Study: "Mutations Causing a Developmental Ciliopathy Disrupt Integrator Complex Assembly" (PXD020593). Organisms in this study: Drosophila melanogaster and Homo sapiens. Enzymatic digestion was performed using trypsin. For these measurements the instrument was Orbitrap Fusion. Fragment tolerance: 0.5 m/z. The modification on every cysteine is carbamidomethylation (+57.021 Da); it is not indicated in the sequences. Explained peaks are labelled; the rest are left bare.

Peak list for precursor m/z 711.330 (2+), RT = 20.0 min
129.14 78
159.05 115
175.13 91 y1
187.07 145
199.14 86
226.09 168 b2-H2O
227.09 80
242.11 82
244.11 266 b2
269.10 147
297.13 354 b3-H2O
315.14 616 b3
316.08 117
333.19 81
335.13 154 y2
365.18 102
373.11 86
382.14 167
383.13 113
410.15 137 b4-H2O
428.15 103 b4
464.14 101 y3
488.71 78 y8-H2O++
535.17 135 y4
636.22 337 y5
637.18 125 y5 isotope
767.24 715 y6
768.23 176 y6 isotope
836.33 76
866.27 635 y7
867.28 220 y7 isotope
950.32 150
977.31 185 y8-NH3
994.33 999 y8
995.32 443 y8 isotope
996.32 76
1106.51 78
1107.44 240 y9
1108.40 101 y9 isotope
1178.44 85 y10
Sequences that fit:
1. ENAIQVMTAECR, 99%
Formula: C56H96N18O21S2; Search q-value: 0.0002; Protein match: Factor interacting with poly(A) polymerase 1 (Fip1, Q9VN31); Observed mass: 1420.645 Da; Order not fixed by the main ion series: E1-N2